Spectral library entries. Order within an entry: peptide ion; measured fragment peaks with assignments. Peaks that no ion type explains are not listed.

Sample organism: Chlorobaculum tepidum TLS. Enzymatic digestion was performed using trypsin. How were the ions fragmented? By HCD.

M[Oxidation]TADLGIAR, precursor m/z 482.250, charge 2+
185.09  0.11 <b(2)-64>
221.09  0.20 <a(2)>
229.13  0.07 <y(2)-17>
246.16  0.15 <y(2)>
249.09  0.33 <b(2)>
359.24  0.11 <y(3)>
399.73  0.12 <y(8)-18^2+>
416.26  0.78 <y(4)>
473.25  0.11 <precursor-18^2+>
529.35  1.00 <y(5)>
644.37  0.72 <y(6)>
715.41  0.98 <y(7)>
816.46  0.33 <y(8)>
Estimated confidence: 99%